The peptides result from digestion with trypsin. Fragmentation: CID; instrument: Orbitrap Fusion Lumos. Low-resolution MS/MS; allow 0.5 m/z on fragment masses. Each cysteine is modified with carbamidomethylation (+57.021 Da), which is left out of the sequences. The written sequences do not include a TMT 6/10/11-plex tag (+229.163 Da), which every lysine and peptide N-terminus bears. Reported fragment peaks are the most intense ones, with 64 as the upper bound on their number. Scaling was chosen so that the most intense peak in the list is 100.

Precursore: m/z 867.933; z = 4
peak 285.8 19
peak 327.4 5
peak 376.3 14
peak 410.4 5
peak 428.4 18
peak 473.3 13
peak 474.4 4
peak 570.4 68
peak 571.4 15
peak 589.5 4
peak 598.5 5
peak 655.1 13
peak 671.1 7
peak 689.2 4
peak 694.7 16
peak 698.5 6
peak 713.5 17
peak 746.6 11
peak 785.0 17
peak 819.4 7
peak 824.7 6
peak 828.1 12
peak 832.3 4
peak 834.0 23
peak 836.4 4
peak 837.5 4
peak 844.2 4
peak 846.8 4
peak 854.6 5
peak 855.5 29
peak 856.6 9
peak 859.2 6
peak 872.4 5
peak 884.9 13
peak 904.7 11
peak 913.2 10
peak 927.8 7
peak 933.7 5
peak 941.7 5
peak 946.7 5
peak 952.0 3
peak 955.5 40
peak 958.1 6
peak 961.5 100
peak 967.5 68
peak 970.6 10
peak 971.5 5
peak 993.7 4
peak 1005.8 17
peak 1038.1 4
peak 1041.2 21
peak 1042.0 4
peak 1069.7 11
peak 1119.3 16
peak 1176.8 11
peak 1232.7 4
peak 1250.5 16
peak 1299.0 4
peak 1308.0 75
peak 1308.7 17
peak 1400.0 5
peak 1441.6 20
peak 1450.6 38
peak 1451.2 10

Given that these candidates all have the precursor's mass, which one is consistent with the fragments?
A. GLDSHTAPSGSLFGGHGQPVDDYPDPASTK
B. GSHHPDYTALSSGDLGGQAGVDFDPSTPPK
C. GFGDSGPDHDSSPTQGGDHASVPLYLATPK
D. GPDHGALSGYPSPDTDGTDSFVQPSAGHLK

Answer: B

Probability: 99%
Assignments:
- b24^2, 1308.0
- b27^3, 967.5
- y3, 570.4
- b27^2, 1450.6
- y6, 855.5
- b23^3, 834.0
- b19^2, 1041.2
- y3^2, 285.8
- y6^2, 428.4
- b20^3, 713.5
- b10, 1308.7
- b18^2, 1005.8
- b22^3, 785.0
- b23^2, 1250.5
- b21^2, 1119.3
- y3 isotope, 571.4
- y1, 376.3
- b15^2, 884.9
- y2, 473.3
- b10^2, 655.1
- b14^2, 828.1
- b21^3, 746.6
- b25^3, 904.7
- b20^2, 1069.7
- b22^2, 1176.8
- b16^2, 913.2
- y7, 970.6
- y6 isotope, 856.6
- b11^2, 698.5
- y7 isotope, 971.5
- b17^2, 941.7
- b9^2, 598.5
- y6-H2O, 837.5
- y9, 1232.7
- y2 isotope, 474.4